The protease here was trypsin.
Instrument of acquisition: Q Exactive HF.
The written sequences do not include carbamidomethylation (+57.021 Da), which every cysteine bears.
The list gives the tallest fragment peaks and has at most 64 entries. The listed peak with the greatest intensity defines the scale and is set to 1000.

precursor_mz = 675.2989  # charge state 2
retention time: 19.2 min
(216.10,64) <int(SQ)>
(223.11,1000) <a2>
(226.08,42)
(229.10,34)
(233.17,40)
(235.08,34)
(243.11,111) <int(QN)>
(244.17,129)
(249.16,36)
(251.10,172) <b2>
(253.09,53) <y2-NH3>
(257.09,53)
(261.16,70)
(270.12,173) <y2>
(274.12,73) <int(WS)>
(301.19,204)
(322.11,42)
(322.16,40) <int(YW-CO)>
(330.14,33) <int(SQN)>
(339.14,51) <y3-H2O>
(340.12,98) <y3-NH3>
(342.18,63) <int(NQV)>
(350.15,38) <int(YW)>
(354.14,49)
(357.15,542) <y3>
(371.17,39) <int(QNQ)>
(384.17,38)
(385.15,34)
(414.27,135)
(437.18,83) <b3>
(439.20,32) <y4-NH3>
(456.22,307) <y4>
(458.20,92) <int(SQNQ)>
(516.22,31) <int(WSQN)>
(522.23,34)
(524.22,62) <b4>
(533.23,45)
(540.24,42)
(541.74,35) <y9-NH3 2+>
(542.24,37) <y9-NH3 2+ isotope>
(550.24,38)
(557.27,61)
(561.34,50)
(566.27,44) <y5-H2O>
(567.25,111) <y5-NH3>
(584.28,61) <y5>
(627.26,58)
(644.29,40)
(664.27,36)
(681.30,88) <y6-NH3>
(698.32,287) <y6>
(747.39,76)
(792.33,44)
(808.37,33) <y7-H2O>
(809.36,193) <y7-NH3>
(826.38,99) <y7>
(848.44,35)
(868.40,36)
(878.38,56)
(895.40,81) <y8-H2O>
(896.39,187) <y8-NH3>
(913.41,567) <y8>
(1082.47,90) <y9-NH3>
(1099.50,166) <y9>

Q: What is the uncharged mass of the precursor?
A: The expression (m/z − 1.00728) × 2 evaluates to 1348.583 Da.

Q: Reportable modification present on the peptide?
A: None.

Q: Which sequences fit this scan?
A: SYWSQNQVSNH
Confidence: 99%
Other candidates: n/a

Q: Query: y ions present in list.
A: y2, y3, y4, y5, y6, y7, y8 and y9.

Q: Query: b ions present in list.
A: b2, b3 and b4.